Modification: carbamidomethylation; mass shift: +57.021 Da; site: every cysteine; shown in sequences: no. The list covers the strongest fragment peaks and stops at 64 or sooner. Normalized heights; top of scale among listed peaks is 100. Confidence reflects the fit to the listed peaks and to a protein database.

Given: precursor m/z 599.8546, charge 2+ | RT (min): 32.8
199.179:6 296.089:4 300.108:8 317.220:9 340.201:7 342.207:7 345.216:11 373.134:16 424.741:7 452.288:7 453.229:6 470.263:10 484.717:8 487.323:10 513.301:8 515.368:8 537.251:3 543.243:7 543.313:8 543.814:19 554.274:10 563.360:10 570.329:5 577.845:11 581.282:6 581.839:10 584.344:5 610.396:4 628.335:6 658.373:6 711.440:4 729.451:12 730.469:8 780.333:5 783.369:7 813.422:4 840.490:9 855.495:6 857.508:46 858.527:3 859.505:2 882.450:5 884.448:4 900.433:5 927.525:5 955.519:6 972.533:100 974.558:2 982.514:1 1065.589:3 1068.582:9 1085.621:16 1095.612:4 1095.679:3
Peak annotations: y3+ +GIK (317.220) | y5+ +GL (487.323) | y7+ +EL (729.451) | y8+ +Q (857.508) | y9+ +D (972.533) | y10+ +L (1085.621) | y10++ (543.313) | b3+ +LLD (342.207) | b4+ +Q (470.263) | y7-H2O+ (711.440) | y8-NH3+ (840.490) | y9-NH3+ (955.519) | y10-NH3+ (1068.582) | b4-NH3+ (453.229) | a2+ (199.179) | int(DQE) (373.134)
Best candidate: LLDQELGLGIK
Confidence: very high, 99%
Modified residues: none | Elemental formula: C54H95N13O17 | Monoisotopic mass: 1197.6969 Da | Explained intensity: 54% | Backbone bonds with an ion: 6 of 10 | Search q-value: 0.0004 | Observed mass: 1197.695 Da | Order not fixed by the main ion series: E5-L6, G7-L8, G9-K11

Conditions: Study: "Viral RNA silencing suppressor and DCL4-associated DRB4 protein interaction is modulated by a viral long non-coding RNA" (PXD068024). Sample from Nicotiana benthamiana. Recorded for this sample: material: leaf; treatment: TurboID-EYFP-p14 (bait); extract: streptavidin enrichment of biotinylated proteins; dose: 200 µM biotin; time: 40 h post-infiltration plus 6 h biotin; method: timsTOF Pro 2, DDA. The protease used was trypsin.